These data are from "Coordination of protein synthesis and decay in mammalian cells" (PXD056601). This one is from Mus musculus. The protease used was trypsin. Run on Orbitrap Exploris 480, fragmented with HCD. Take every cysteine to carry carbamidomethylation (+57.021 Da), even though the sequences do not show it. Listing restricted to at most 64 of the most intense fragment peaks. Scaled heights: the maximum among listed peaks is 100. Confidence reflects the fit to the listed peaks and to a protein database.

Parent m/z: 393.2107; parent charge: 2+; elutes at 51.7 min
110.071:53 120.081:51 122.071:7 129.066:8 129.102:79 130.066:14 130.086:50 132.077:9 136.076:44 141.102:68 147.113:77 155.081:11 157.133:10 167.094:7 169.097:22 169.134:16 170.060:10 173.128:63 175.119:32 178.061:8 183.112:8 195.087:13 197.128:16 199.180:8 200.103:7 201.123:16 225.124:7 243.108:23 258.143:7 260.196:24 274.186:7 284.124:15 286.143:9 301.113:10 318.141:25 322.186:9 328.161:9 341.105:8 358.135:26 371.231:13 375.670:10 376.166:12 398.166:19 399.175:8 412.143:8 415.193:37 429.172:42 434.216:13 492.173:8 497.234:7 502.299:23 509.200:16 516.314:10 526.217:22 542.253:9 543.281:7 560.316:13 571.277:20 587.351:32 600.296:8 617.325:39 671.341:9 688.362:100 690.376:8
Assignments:
- y1, 147.11
- y2, 260.20
- y4, 502.30
- y5, 617.33
- y6, 688.36
- b2, 169.10
- b3, 284.12
- b4, 398.17
- y1-18, 129.10
- y1-17, 130.09
- y3-17, 371.23
- y5-17, 600.30
- y6-17, 671.34
- b5-17, 509.20
- a2, 141.10
- internal-ADN, 301.11
- internal-DNQ, 358.14
- internal-ADNQ, 429.17
Assignment: PADNQIK, probability 99%
Calculated mass: 784.4079 Da | Explained intensity: 46% | Taxon: Mus musculus | Measured neutral mass: 784.407 Da | Specificity: one end was not made by the enzyme | Residues the ladder does not order: none